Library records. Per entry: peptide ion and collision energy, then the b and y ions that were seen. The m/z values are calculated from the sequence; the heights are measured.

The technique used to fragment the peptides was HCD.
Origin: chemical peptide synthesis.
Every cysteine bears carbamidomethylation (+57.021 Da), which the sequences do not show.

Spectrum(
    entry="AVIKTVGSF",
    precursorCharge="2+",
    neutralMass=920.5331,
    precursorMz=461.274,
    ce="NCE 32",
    mass=[166.086, 171.113, 253.118, 284.197, 310.140, 376.221, 409.208, 412.292, 425.755, 510.256, 513.340, 612.408, 638.351, 669.429, 751.435, 756.461, 850.503],
    y=[100, 51, 27, 6, 10, 1, 4, 2, 1, 12, 5, 3, 54, 10, 90, 7, 3],
    ann=["y1", "b2", "y2", "b3", "y3", "y7^2", "y4", "b4", "y8^2", "y5", "b5", "b6", "y6", "b7", "y7", "b8", "y8"]
)

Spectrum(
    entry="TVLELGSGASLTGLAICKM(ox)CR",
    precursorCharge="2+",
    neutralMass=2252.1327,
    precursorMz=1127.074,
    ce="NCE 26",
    mass=[175.119, 201.123, 443.250, 556.334, 610.280, 770.311, 905.952, 954.432, 970.474, 1027.016, 1124.537, 1225.585, 1338.669, 1425.701, 1553.760, 1697.813],
    y=[26, 30, 50, 31, 31, 64, 66, 63, 47, 62, 52, 94, 38, 75, 32, 100],
    ann=["y1", "b2", "b4", "b5", "y4", "y5", "y17^2", "y7", "y18^2", "y19^2", "y9", "y10", "y11", "y12", "y14", "y16"]
)

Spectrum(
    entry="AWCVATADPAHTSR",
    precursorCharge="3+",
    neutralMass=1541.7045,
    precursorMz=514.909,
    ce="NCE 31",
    mass=[175.119, 250.632, 258.124, 262.151, 286.151, 334.677, 363.199, 392.191, 418.154, 427.709, 478.233, 500.258, 513.752, 563.286, 571.295, 643.301, 668.347, 783.374, 854.411, 955.459, 1026.496],
    y=[6, 8, 44, 1, 1, 40, 10, 11, 20, 14, 28, 12, 56, 18, 7, 29, 100, 26, 25, 23, 38],
    ann=["y1", "y4^2", "b2", "y2", "y5^2", "y6^2", "y3", "y7^2", "b3", "y8^2", "y9^2", "y4", "y10^2", "y11^2", "y5", "y12^2", "y6", "y7", "y8", "y9", "y10"]
)

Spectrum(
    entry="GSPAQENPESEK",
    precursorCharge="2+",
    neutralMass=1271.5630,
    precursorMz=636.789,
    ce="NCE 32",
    mass=[145.061, 147.113, 242.114, 276.155, 313.151, 363.187, 516.236, 564.762, 589.283, 703.326, 832.368, 960.427, 1031.464, 1128.517],
    y=[4, 7, 3, 3, 4, 10, 3, 100, 26, 15, 25, 27, 27, 8],
    ann=["b2", "y1", "b3", "y2", "b4", "y3", "y9^2", "y10^2", "y5", "y6", "y7", "y8", "y9", "y10"]
)

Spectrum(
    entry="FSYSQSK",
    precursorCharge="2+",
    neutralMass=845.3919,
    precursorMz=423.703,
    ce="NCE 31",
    mass=[147.113, 234.145, 235.108, 306.653, 362.203, 449.235, 612.299, 699.331],
    y=[6, 31, 22, 2, 13, 57, 73, 100],
    ann=["y1", "y2", "b2", "y5^2", "y3", "y4", "y5", "y6"]
)

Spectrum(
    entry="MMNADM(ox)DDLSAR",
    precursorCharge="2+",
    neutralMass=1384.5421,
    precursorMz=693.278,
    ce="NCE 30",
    mass=[175.119, 246.156, 263.088, 333.188, 377.131, 446.272, 448.168, 469.698, 561.299, 562.238, 563.195, 676.326, 823.361, 938.388, 1009.425, 1123.468, 1254.509],
    y=[27, 8, 61, 35, 57, 40, 7, 8, 43, 22, 9, 50, 53, 97, 65, 100, 7],
    ann=["y1", "y2", "b2", "y3", "b3", "y4", "b4", "y8^2", "y5", "y10^2", "b5", "y6", "y7", "y8", "y9", "y10", "y11"]
)

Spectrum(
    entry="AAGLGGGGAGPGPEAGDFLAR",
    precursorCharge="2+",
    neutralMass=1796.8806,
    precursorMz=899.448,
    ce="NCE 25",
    mass=[143.081, 175.119, 200.103, 246.156, 313.187, 359.240, 370.208, 427.230, 484.251, 506.309, 541.273, 565.285, 593.796, 612.310, 621.336, 629.315, 657.826, 669.331, 678.357, 686.336, 714.847, 743.358, 749.394, 766.384, 799.900, 823.406, 828.410, 863.929, 878.437, 975.489, 1032.511, 1049.501, 1120.538, 1129.564, 1186.585, 1257.622, 1292.587, 1314.644, 1371.665, 1428.687, 1439.655, 1485.708, 1552.739, 1623.776],
    y=[4, 23, 26, 21, 17, 13, 12, 10, 10, 27, 20, 21, 19, 46, 6, 4, 4, 36, 33, 7, 17, 43, 26, 3, 15, 11, 42, 6, 4, 31, 13, 6, 6, 91, 100, 21, 4, 19, 15, 17, 1, 34, 3, 3],
    ann=["b2", "y1", "b3", "y2", "b4", "y3", "b5", "b6", "b7", "y4", "b8", "y11^2", "y12^2", "b9", "y5", "y13^2", "y14^2", "b10", "y6", "y15^2", "y16^2", "y17^2", "y7", "b11", "y18^2", "b12", "y19^2", "y20^2", "y8", "y9", "y10", "b14", "b15", "y11", "y12", "y13", "b17", "y14", "y15", "y16", "b18", "y17", "b19", "b20"]
)

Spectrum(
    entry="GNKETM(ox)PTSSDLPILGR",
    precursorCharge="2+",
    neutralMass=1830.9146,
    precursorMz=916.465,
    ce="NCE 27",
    mass=[172.072, 175.119, 232.140, 300.167, 345.224, 429.209, 458.309, 530.257, 555.361, 578.322, 651.840, 668.445, 677.292, 774.345, 783.472, 830.932, 870.504, 887.954, 957.536, 962.425, 1049.457, 1058.584, 1155.637, 1164.484, 1277.568, 1302.672, 1403.720, 1487.705, 1532.762, 1600.789],
    y=[1, 5, 13, 9, 9, 23, 2, 15, 31, 1, 1, 35, 31, 2, 5, 16, 8, 2, 10, 2, 1, 6, 100, 10, 7, 12, 17, 2, 8, 2],
    ann=["b2", "y1", "y2", "b3", "y3", "b4", "y4", "b5", "y5", "y11^2", "y12^2", "y6", "b6", "b7", "y7", "y15^2", "y8", "y16^2", "y9", "b9", "b10", "y10", "y11", "b11", "b12", "y12", "y13", "b14", "y14", "b15"]
)

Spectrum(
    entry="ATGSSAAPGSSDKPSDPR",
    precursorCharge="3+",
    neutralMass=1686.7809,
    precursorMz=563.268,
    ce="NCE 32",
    mass=[173.092, 175.119, 230.114, 272.172, 317.146, 404.178, 475.215, 546.252, 571.283, 571.775, 607.294, 607.786, 642.813, 643.305, 686.329, 699.378, 729.845, 758.355, 808.879, 1045.491, 1142.544, 1213.581],
    y=[9, 3, 2, 100, 2, 1, 1, 1, 2, 7, 3, 2, 2, 2, 3, 1, 2, 5, 1, 1, 6, 1],
    ann=["b2", "y1", "b3", "y2", "b4", "b5", "b6", "b7", "y5", "y11^2", "y12^2", "b14^2", "y13^2", "b8", "y14^2", "y6", "y15^2", "y16^2", "y17^2", "y10", "y11", "y12"]
)

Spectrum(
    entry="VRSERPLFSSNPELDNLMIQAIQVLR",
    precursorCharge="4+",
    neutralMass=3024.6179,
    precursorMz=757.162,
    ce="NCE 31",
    mass=[172.108, 175.119, 288.203, 387.271, 414.259, 470.801, 472.251, 500.592, 515.330, 538.286, 580.315, 614.643, 628.414, 637.336, 652.338, 685.862, 699.451, 750.384, 800.078, 806.926, 827.510, 864.439, 921.461, 940.594, 978.003, 1043.523, 1071.634, 1100.065, 1164.094, 1199.613],
    y=[1, 24, 14, 12, 5, 6, 3, 13, 26, 10, 4, 7, 40, 54, 69, 3, 57, 59, 9, 16, 84, 52, 100, 59, 57, 57, 39, 12, 4, 5],
    ann=["b3^2", "y1", "y2", "y3", "y7^2", "y8^2", "b4", "b13^3", "y4", "b14^3", "b10^2", "b16^3", "y5", "b11^2", "b17^3", "b12^2", "y6", "b13^2", "b21^3", "b14^2", "y7", "b15^2", "b16^2", "y8", "b17^2", "b18^2", "y9", "b19^2", "b20^2", "b21^2"]
)

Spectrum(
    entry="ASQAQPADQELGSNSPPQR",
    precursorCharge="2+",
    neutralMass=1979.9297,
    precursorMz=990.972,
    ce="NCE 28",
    mass=[159.076, 175.119, 287.135, 358.172, 400.230, 486.231, 497.283, 583.283, 584.315, 654.321, 698.358, 748.360, 769.348, 785.390, 812.390, 842.411, 847.908, 897.406, 911.938, 955.496, 1026.449, 1084.538, 1139.533, 1196.554, 1212.597, 1283.586, 1327.624, 1397.629, 1398.661, 1484.661, 1495.714, 1623.772, 1694.809],
    y=[2, 6, 22, 49, 6, 59, 52, 3, 15, 9, 7, 52, 5, 9, 13, 35, 5, 4, 5, 18, 7, 12, 7, 3, 13, 1, 10, 1, 4, 5, 100, 4, 1],
    ann=["b2", "y1", "b3", "b4", "y3", "b5", "y4", "b6", "y5", "b7", "y6", "y14^2", "b8", "y7", "y15^2", "y8", "y16^2", "b9", "y17^2", "y9", "b10", "y10", "b11", "b12", "y11", "b13", "y12", "b14", "y13", "b15", "y14", "y15", "y16"]
)

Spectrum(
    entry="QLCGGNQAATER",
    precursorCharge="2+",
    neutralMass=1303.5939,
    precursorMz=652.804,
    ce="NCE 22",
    mass=[175.119, 242.150, 304.162, 402.181, 405.209, 452.218, 459.202, 476.246, 516.224, 532.233, 547.283, 588.775, 630.266, 675.342, 758.325, 789.385, 829.362, 846.406, 900.399, 903.428, 1001.447, 1063.458, 1130.490],
    y=[16, 47, 19, 21, 57, 3, 3, 48, 2, 100, 44, 14, 7, 26, 3, 19, 5, 20, 4, 79, 1, 82, 3],
    ann=["y1", "b2", "y2", "b3", "y3", "y9^2", "b4", "y4", "b5", "y10^2", "y5", "y11^2", "b6", "y6", "b7", "y7", "b8", "y8", "b9", "y9", "b10", "y10", "b11"]
)

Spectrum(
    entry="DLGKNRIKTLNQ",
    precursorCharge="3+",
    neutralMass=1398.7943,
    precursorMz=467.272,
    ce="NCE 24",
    mass=[147.076, 229.118, 261.119, 286.140, 342.693, 399.235, 463.283, 493.791, 513.806, 557.838, 570.348, 586.349, 603.346, 627.370],
    y=[46, 14, 5, 1, 2, 1, 3, 5, 3, 4, 19, 100, 2, 76],
    ann=["y1", "b2", "y2", "b3", "b6^2", "b7^2", "b8^2", "y8^2", "b9^2", "y9^2", "b10^2", "y10^2", "y5", "b11^2"]
)